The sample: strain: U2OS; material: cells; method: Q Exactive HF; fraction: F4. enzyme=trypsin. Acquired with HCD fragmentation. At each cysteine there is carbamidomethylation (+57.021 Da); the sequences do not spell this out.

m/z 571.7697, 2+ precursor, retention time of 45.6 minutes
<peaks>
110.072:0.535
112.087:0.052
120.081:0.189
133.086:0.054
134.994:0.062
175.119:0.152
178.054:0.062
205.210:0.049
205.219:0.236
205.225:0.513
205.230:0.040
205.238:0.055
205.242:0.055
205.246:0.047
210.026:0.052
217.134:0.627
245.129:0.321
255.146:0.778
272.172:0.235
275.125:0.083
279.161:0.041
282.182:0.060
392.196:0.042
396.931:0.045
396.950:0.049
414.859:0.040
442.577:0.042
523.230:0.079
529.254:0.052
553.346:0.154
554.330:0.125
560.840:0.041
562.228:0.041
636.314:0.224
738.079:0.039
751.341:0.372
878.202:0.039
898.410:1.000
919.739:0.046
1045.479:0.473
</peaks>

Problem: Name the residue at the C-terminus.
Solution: Arginine, symbol R.

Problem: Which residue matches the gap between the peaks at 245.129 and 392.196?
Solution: Taking the difference yields 147.067, in agreement with phenylalanine (F), residue mass 147.068.

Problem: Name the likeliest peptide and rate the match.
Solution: PFFDICTSR, probability 99%

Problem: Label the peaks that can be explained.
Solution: immonium R-NH3 (112.09); immonium F (120.08); y1 (175.12); a2 (217.13); b2 (245.13); b3 (392.20); y4 (523.23); y5 (636.31); y6 (751.34); y7 (898.41); y8 (1045.48)

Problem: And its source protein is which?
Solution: mRNA-capping enzyme (RNGTT, O60942), residues 414 to 422.

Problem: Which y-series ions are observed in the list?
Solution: y1, y4, y5, y6, y7 and y8.

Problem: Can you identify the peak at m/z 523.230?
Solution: The m/z 523.230 peak is y4, meaning the last 4 residues (CTSR), charge 1+.